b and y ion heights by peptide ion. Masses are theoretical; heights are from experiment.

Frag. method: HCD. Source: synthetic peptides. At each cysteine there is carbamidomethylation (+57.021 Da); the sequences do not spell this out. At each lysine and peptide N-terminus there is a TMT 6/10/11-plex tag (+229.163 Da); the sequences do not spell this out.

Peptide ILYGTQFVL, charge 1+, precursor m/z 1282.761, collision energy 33
  1151.666: 31% (b8)
  1052.598: 57% (b7)
  940.514: 2% (y8)
  905.529: 67% (b6)
  827.430: 1% (y7)
  777.471: 41% (b5)
  676.423: 40% (b4)
  619.402: 63% (b3)
  456.338: 100% (b2)
  343.254: 83% (b1)

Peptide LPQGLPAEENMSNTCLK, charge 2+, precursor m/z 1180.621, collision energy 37
  1792.877: 12% (y14)
  1622.772: 82% (y12)
  1525.719: 7% (y11)
  1454.682: 13% (y10)
  1325.639: 23% (y9)
  1196.596: 25% (y8)
  1082.554: 28% (y7)
  1035.604: 7% (b8)
  1009.498: 15% (y16 2+)
  951.513: 44% (y6)
  906.561: 6% (b7)
  864.481: 26% (y5)
  811.889: 7% (y12 2+)
  750.438: 27% (y4)
  738.471: 61% (b5)
  649.390: 26% (y3)
  625.387: 57% (b4)
  568.366: 22% (b3)
  489.360: 17% (y2)
  376.276: 41% (y1)
  343.254: 100% (b1)

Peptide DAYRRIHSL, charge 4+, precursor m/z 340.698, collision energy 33
  579.298: 7% (b3)
  502.796: 40% (b6 2+)
  472.775: 6% (y7 2+)
  446.254: 20% (b5 2+)
  416.234: 52% (b2)
  410.230: 15% (b8 3+)
  381.219: 78% (b7 3+)
  368.203: 11% (b4 2+)
  345.197: 86% (b1)
  335.533: 11% (b6 3+)
  297.838: 30% (b5 3+)
  219.134: 14% (y2)
  132.102: 35% (y1)
  110.071: 100% (Imm-H)

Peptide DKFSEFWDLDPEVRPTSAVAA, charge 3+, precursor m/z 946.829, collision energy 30
  1741.884: 2% (b10)
  1626.812: 1% (y15)
  1513.773: 1% (b8)
  1440.733: 3% (y14)
  1398.746: 1% (b7)
  1339.697: 4% (b19 2+)
  1325.706: 7% (y13)
  1290.163: 5% (b18 2+)
  1247.644: 1% (y20 2+)
  1212.622: 10% (y12)
  1112.078: 2% (b14 2+)
  1097.595: 50% (y11)
  1065.598: 2% (b5)
  1034.027: 1% (b13 2+)
  1000.542: 1% (y10)
  984.493: 6% (b12 2+)
  871.445: 100% (b10 2+)
  813.932: 15% (b9 2+)
  772.431: 2% (y8)
  757.390: 58% (b8 2+)
  699.877: 13% (b7 2+)
  616.330: 2% (y7)
  606.837: 19% (b6 2+)
  549.301: 1% (y11 2+)
  533.303: 16% (b5 2+)
  468.781: 2% (b4 2+)
  425.265: 2% (b3 2+)
  351.731: 1% (b2 2+)
  345.197: 5% (b1)
  260.160: 1% (y3)
  161.092: 6% (y2)

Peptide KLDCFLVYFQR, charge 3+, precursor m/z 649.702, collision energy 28
  1132.561: 6% (y8)
  972.530: 1% (y7)
  886.994: 3% (b10 2+)
  825.462: 2% (y6)
  822.965: 3% (b9 2+)
  749.431: 8% (b8 2+)
  712.378: 4% (y5)
  667.899: 20% (b7 2+)
  618.365: 17% (b6 2+)
  613.309: 5% (y4)
  561.823: 13% (b5 2+)
  488.289: 6% (b4 2+)
  450.246: 2% (y3)
  408.273: 100% (b3 2+)
  350.760: 4% (b2 2+)
  303.178: 1% (y2)
  294.218: 4% (b1 2+)
  175.119: 10% (y1)

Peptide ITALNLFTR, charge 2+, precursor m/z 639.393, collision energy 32
  1103.666: 17% (b8)
  1002.619: 24% (b7)
  935.531: 100% (y8)
  855.550: 53% (b6)
  834.483: 20% (y7)
  763.446: 12% (y6)
  742.466: 68% (b5)
  650.362: 10% (y5)
  628.423: 26% (b4)
  536.319: 6% (y4)
  515.339: 24% (b3)
  444.302: 19% (b2)
  423.235: 7% (y3)
  343.254: 68% (b1)
  276.167: 8% (y2)
  175.119: 53% (y1)

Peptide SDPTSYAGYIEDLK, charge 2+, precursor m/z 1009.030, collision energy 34
  1641.785: 2% (b13)
  1585.831: 24% (y12)
  1528.700: 11% (b12)
  1413.674: 3% (b11)
  1387.731: 4% (y10)
  1300.699: 4% (y9)
  1284.631: 4% (b10)
  1171.547: 7% (b9)
  1137.635: 9% (y8)
  1066.598: 12% (y7)
  951.462: 11% (b7)
  880.425: 8% (b6)
  846.513: 10% (y5)
  733.429: 10% (y4)
  717.362: 8% (b5)
  630.330: 6% (b4)
  604.387: 12% (y3)
  529.282: 2% (b3)
  489.360: 51% (y2)
  432.229: 100% (b2)
  376.276: 21% (y1)
  317.202: 9% (b1)

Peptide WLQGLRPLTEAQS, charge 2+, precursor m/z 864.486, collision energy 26
  1312.722: 14% (y12)
  1199.638: 9% (y11)
  1071.579: 10% (y10)
  983.599: 12% (b6)
  901.474: 6% (y8)
  827.498: 7% (b5)
  811.964: 100% (b12 2+)
  747.935: 24% (b11 2+)
  745.373: 15% (y7)
  714.414: 5% (b4)
  712.417: 34% (b10 2+)
  657.392: 16% (b3)
  647.895: 3% (b9 2+)
  597.371: 3% (b8 2+)
  529.334: 19% (b2)
  492.303: 5% (b6 2+)
  416.250: 24% (b1)
  234.108: 5% (y2)

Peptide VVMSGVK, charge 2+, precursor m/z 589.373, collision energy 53
  849.507: 2% (y6)
  750.438: 4% (y5)
  703.401: 5% (b5)
  646.380: 6% (b4)
  619.398: 8% (y4)
  559.348: 12% (b3)
  532.366: 7% (y3)
  475.344: 4% (y2)
  428.307: 40% (b2)
  376.276: 30% (y1)
  329.239: 100% (b1)